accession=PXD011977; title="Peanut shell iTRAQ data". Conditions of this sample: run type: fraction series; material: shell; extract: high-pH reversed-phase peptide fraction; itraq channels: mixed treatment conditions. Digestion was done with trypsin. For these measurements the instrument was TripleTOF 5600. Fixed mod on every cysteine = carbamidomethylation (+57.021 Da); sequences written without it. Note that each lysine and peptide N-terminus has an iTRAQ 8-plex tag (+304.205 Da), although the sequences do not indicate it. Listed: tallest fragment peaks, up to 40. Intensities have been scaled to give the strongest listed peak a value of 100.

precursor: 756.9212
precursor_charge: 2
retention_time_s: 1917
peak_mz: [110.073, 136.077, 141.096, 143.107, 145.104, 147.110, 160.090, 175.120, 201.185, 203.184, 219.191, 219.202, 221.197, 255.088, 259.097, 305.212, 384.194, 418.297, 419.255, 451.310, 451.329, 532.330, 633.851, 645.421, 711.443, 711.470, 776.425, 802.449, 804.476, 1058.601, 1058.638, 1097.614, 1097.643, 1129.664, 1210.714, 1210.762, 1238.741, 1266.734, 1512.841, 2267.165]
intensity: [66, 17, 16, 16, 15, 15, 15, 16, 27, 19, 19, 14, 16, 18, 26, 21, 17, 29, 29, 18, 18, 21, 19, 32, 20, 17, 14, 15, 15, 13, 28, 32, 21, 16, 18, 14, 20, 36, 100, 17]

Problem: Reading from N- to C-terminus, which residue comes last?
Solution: It is aspartate (D).

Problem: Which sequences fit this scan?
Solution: NLILQGDAHID
P(correct): 0.98

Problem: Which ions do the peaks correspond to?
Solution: 110.07: immonium H, 305.21: tag ion, 384.19: y3, 419.26: b1, 532.33: b2, 633.85: b9^2+, 645.42: b3, 1058.60: b7, 1129.66: b8, 1266.73: b9

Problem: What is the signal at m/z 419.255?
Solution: Identity of m/z 419.255: b1 - the first residue (N), charge 1+.

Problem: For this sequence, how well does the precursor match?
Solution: theoretical_mz=756.9198; error=+1.8 ppm.

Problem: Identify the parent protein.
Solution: Legume lectin domain-containing protein (Ahy_A09g041451, A0A445BCT0), residues 42 to 52 (other genes whose proteins hold it: 1).

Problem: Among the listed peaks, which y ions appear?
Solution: y3.